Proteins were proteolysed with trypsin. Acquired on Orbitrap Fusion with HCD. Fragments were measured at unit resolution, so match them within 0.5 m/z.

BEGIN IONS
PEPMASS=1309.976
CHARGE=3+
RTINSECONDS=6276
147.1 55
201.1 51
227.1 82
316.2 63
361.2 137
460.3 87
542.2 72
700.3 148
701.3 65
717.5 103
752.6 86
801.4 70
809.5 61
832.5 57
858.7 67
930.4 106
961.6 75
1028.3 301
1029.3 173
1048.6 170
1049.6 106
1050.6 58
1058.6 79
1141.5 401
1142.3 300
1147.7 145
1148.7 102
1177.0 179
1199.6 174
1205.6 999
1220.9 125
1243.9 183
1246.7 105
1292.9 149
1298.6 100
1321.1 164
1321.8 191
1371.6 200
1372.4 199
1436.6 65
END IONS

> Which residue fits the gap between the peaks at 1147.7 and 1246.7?
Difference 99.0, in line with valine (V) (residue mass 99.1).

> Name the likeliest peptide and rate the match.
#1 AEDPEGTTEQETGGSSAPEPLEVIKEVVSEDGTVVTIK	99%

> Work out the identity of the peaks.
| m/z | ion |
|---|---|
| 147.1 | y1+ |
| 361.2 | y3+ |
| 460.3 | y4+ |
| 717.5 | y7+ |
| 832.5 | y8+ |
| 961.6 | y9+ |
| 1048.6 | y10+ |
| 1147.7 | y11+ |
| 1246.7 | y12+ |
| 752.6 | y14++ |
| 858.7 | y16++ |
| 1028.3 | y19++ |
| 1141.5 | y21++ |
| 1177.0 | y22++ |
| 1321.1 | y26++ |
| 1371.6 | y27++ |
| 201.1 | b2+ |
| 316.2 | b3+ |
| 542.2 | b5+ |
| 700.3 | b7+ |
| 801.4 | b8+ |
| 930.4 | b9+ |
| 1058.6 | b10+ |
| 701.3 | b7+ M+1 |
| 1049.6 | y10+ M+1 |
| 1148.7 | y11+ M+1 |

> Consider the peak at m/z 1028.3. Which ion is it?
What appears at m/z 1028.3 is y19++, namely the last 19 residues (PLEVIKEVVSEDGTVVTIK), charge 2+.

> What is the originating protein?
Kelch domain-containing protein 4 (Klhdc4, Q921I2), residues 362 to 399.

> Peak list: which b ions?
b2, b3, b5, b7, b8, b9 and b10.

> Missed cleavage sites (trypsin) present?
1 missed: after K25.